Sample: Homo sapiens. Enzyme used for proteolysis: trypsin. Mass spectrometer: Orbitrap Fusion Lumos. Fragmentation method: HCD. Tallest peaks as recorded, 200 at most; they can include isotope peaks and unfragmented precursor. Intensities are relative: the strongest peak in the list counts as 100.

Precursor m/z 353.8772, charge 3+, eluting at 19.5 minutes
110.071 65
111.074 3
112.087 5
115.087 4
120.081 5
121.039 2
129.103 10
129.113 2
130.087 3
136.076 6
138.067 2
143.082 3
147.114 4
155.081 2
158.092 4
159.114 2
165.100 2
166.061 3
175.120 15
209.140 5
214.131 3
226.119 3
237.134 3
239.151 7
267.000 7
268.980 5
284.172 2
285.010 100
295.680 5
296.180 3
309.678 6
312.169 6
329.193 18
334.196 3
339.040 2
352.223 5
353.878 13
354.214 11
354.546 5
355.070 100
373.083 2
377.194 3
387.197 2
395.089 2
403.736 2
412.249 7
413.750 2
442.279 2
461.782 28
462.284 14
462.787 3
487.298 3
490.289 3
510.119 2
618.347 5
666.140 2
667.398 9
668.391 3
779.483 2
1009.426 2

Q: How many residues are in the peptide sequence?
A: Peptide length = 9 residues.

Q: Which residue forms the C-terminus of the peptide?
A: Arginine (R)

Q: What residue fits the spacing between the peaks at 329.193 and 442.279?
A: Subtraction gives 113.086, which matches the residue mass of leucine or isoleucine (L/I) (113.084).

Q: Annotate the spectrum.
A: Imm-H 110.071 | y8 2+ 461.782 | y3 329.193 | y1 175.120 | y8 2+ isotope 462.284 | precursor 3+ 353.878 | precursor 3+ isotope 354.214 | y6 667.398 | y7 2+ 412.249 | b5 2+ 309.678 | y3-NH3 312.169 | a2 209.140 | Imm-R-NH3 112.087 | precursor 3+ 2nd isotope 354.546 | b5 618.347 | y1-NH3 158.092 | y8 2+ 2nd isotope 462.787 | y6 2+ 334.196 | Imm-H isotope 111.074 | b4 490.289 | b2 237.134 | y2-H2O 214.131 | PQ internal 226.119 | y3 2+ 165.100 | y7-NH3 2+ 403.736 | PG internal 155.081 | y4 442.279 | Imm-R 129.113

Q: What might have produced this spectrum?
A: HVRPQIPGR - 0.99

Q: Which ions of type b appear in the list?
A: b2, b4 and b5.